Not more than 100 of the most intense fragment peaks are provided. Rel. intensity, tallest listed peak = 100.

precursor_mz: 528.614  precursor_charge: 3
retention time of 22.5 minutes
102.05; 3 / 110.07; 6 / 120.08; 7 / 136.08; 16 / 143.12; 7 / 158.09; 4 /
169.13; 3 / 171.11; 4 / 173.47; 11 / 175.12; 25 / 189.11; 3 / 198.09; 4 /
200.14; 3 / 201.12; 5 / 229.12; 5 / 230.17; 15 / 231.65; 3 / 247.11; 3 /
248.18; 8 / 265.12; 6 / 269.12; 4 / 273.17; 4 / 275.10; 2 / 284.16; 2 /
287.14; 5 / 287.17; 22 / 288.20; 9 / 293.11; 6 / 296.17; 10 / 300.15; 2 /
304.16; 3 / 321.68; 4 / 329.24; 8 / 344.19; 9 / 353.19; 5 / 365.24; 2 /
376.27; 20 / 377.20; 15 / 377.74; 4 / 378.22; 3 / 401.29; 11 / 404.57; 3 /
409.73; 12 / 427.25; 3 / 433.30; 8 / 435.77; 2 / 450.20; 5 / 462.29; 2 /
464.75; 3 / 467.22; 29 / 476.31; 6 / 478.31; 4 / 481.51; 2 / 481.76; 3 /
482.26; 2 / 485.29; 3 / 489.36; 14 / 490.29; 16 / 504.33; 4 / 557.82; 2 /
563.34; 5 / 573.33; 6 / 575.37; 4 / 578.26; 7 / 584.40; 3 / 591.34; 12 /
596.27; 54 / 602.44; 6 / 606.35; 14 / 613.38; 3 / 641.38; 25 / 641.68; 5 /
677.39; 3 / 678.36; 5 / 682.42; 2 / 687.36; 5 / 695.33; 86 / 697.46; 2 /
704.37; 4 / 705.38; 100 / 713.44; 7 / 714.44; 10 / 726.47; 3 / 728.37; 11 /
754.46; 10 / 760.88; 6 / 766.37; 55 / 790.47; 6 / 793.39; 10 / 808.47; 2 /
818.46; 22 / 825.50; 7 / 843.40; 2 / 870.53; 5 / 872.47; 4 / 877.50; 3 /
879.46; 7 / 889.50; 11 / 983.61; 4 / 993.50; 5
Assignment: [TMT6plex]-M[Oxidation]LTNLAVEYER, probability 0.99
PTMs: a TMT 6/10/11-plex tag on the N-terminus and oxidation on M1; Chemical formula: C66[13C]4H115N16[15N]O22S; Share of listed intensity explained: 63%; Bonds covered: 10 of 10; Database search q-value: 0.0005; From protein: CRAL-TRIO domain-containing protein (CTHT_0016350, G0S286); Location: 149-159; Observed mass: 1582.820 Da; Order not fixed by the main ion series: none
Identified fragments:
175.12 → y1
304.16 → y2
467.22 → y3
596.27 → y4
695.33 → y5
766.37 → y6
879.46 → y7
993.50 → y8
377.20 → b1
490.29 → b2
591.34 → b3
705.38 → b4
818.46 → b5
889.50 → b6
158.09 → y1-NH3
287.14 → y2-NH3
450.20 → y3-NH3
578.26 → y4-H2O
573.33 → b3-H2O
641.38 → b4-CH4SO
687.36 → b4-H2O
754.46 → b5-CH4SO
825.50 → b6-CH4SO
872.47 → b6-NH3
462.29 → a2
563.34 → a3
677.39 → a4
790.47 → a5
143.12 → internal AV-CO
171.11 → internal AV
201.12 → internal VE-CO
229.12 → internal VE
265.12 → internal EY-CO
275.10 → internal EY-H2O
293.11 → internal EY
300.15 → internal AVE
102.05 → E immonium
136.08 → Y immonium
230.17 → whole tag

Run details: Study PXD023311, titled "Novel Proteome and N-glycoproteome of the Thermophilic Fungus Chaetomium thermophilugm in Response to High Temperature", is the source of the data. Organism: Thermochaetoides thermophila. Recorded for this sample: strain: CGMCC 3.17990; material: mycelium; medium: CCM medium; time: 3 days growth; temperature: 30, 50 and 55 °C mixed in one TMT set; fraction: 16. The digest was prepared with trypsin. Mass spectrometer: Q Exactive Plus. Fragmentation method: HCD.